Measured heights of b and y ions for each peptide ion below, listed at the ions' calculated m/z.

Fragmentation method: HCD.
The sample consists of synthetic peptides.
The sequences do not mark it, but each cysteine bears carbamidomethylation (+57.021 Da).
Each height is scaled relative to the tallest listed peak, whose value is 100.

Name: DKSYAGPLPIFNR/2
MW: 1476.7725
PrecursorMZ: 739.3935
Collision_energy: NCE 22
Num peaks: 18
175.1190 7 y1+
244.1292 26 b2+
289.1619 4 y2+
331.1612 11 b3+
436.2303 10 y3+
494.2245 21 b4+
565.2617 43 b5+
617.8326 6 y11++
622.2831 21 b6+
646.3671 35 y5+
681.8801 42 y12++
832.4199 24 b8+
856.5040 46 y7+
913.5254 100 y8+
984.5625 50 y9+
1042.5568 9 b10+
1147.6259 26 y10+
1234.6578 53 y11+

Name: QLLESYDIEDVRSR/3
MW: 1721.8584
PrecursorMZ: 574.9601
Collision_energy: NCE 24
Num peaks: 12
242.1499 10 b2+
259.1639 12 y4++
355.2340 5 b3+
381.1987 2 y6++
437.7407 15 y7++
495.2542 15 y8++
517.3205 2 y4+
576.7858 27 y9++
620.3018 100 y10++
684.8231 85 y11++
741.3652 83 y12++
797.9072 7 y13++

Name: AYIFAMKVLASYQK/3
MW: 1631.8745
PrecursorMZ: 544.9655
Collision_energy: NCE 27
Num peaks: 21
147.1128 6 y1+
235.1077 37 b2+
275.1714 3 y2+
348.1918 9 b3+
438.2347 3 y3+
468.7793 5 y8++
525.2667 9 y4+
534.2995 9 y9++
566.2973 3 b5+
569.8181 25 y10++
596.3038 19 y5+
643.3523 94 y11++
699.8943 100 y12++
709.3879 13 y6+
781.4260 12 y13++
808.4564 13 y7+
825.4327 2 b7+
924.5012 6 b8+
936.5513 6 y8+
1067.5918 4 y9+
1138.6289 2 y10+

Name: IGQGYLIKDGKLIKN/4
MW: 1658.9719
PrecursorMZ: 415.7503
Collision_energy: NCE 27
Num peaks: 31
133.0608 20 y1+
171.1128 14 b2+
244.1656 4 y4++
261.1557 25 y2+
299.1714 3 b3+
308.2130 2 y5++
336.7238 49 y6++
343.5536 1 y9+++
356.1928 3 b4+
374.2398 13 y3+
381.2483 2 y10+++
394.2372 3 y7++
435.6027 2 y11+++
454.6099 10 y12+++
458.2847 24 y8++
487.3239 16 y4+
494.7767 3 b9++
497.2961 9 y13+++
514.8268 25 y9++
516.3032 45 y14+++
519.2562 4 b5+
571.3688 28 y10++
587.3350 4 b11++
632.3402 2 b6+
643.8770 2 b12++
652.9005 11 y11++
672.4403 7 y6+
681.4112 100 y12++
787.4672 11 y7+
915.5622 8 y8+
1028.6462 3 y9+

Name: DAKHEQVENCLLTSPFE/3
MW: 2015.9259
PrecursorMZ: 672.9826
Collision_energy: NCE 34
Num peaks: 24
148.0604 100 y1+
187.0713 3 b2+
295.1288 53 y2+
315.1663 1 b3+
355.1668 3 b6++
392.1816 97 y3+
404.7010 2 b7++
452.2252 2 b4+
469.2223 4 b8++
479.2137 16 y4+
526.2438 9 b9++
581.2678 6 b5+
606.2591 66 b10++
662.8011 67 b11++
693.3454 2 y6+
709.3264 7 b6+
719.3432 22 b12++
769.8670 6 b13++
808.3948 8 b7+
813.3831 8 b14++
937.4374 5 b8+
1051.4803 5 b9+
1211.5110 3 b10+
1324.5950 2 b11+

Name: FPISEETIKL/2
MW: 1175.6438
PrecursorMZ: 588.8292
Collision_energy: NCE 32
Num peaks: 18
132.1019 7 y1+
245.1284 39 b2+
260.1969 50 y2+
358.2125 7 b3+
373.2809 7 y3+
445.2445 5 b4+
474.3286 8 y4+
515.2950 71 y9++
574.2871 2 b5+
603.3712 8 y5+
703.3297 7 b6+
732.4138 9 y6+
804.3774 12 b7+
819.4458 100 y7+
917.4615 8 b8+
932.5299 60 y8+
1029.5826 25 y9+
1045.5564 4 b9+

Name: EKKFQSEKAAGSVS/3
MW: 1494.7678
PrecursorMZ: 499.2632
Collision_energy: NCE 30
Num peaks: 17
106.0499 94 y1+
205.1183 12 y2+
258.1448 2 b2+
533.3082 5 b4+
538.7904 5 b9++
555.7749 2 y11++
574.3090 6 b10++
602.8196 7 b11++
619.8224 11 y12++
646.3357 100 b12++
661.3668 7 b5+
695.8699 31 b13++
748.3835 4 y8+
835.4156 1 y9+
877.4414 5 b7+
1005.5364 4 b8+
1076.5735 1 b9+

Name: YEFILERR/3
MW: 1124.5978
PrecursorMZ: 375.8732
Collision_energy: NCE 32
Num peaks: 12
166.1137 18 y2++
175.1190 45 y1+
230.6350 2 y3++
287.1770 20 y4++
293.1132 7 b2+
331.2201 15 y2+
343.7190 25 y5++
417.2532 100 y6++
460.2627 6 y3+
481.7745 68 y7++
573.3467 20 y4+
686.4308 10 y5+

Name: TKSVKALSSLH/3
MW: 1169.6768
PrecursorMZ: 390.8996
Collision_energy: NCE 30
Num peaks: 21
156.0768 100 y1+
230.1499 15 b2+
269.1608 13 y2+
272.6763 2 b5++
278.6581 3 y5++
308.1949 5 b6++
317.1819 5 b3+
356.1928 11 y3+
364.7369 2 b7++
378.2242 33 y7++
416.2504 5 b4+
427.7584 4 y8++
443.2249 49 y4+
471.2744 33 y9++
535.3218 9 y10++
544.3453 3 b5+
556.3090 24 y5+
615.3824 3 b6+
627.3461 30 y6+
755.4410 14 y7+
902.5306 2 b9+

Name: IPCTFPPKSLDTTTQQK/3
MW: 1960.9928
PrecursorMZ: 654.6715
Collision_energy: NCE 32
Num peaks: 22
147.1128 12 y1+
211.1441 11 b2+
275.1714 9 y2+
371.1747 4 b3+
403.2299 3 y3+
504.2776 11 y4+
514.7653 3 b9++
605.3253 13 y5+
619.2908 19 b5+
623.8355 11 y11++
672.3619 100 y12++
706.3730 23 y6+
745.8961 19 y13++
796.4199 16 y14++
821.4000 28 y7+
876.4352 34 y15++
924.9617 25 y16++
934.4840 12 y8+
1021.5161 28 y9+
1149.6110 3 y10+
1246.6637 10 y11+
1343.7166 14 y12+

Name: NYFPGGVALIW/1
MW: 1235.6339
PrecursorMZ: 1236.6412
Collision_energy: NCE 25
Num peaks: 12
278.1135 6 b2+
318.1812 2 y2+
425.1819 15 b3+
502.3024 2 y4+
522.2347 2 b4+
636.2776 3 b6+
735.3461 24 b7+
806.3832 22 b8+
812.4665 100 y8+
919.4672 48 b9+
959.5349 19 y9+
1032.5513 50 b10+

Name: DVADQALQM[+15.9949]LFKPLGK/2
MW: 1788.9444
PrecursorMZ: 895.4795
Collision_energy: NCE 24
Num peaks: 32
147.1128 5 y1+
204.1343 21 y2+
215.1026 10 b2+
286.1397 5 b3+
317.2183 3 y3+
401.1667 5 b4+
414.2711 100 y4+
529.2253 5 b5+
542.3661 31 y5+
600.2624 21 b6+
689.4344 13 y6+
695.3998 33 y12++
713.3464 13 b7+
752.9133 18 y13++
788.4318 44 y14++
793.9160 3 b14++
802.5186 10 y7+
822.4267 3 b15++
837.9660 18 y15++
841.4050 13 b8+
949.5540 13 y8+
988.4404 13 b9+
1077.6125 21 y9+
1101.5245 18 b10+
1190.6965 15 y10+
1248.5929 28 b11+
1261.7336 15 y11+
1376.6879 15 b12+
1504.8192 5 y13+
1575.8563 3 y14+
1586.8247 8 b14+
1643.8462 5 b15+

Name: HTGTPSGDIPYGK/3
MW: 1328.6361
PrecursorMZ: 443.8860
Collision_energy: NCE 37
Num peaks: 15
147.1128 20 y1+
204.1343 69 y2+
232.6288 10 y4++
239.1139 42 b2+
247.6215 1 b5++
296.1353 9 b3+
367.1976 44 y3+
397.1830 72 b4+
464.2504 100 y4+
577.3344 9 y5+
581.2678 2 b6+
638.2892 2 b7+
749.3828 5 y7+
753.3162 23 b8+
836.4149 3 y8+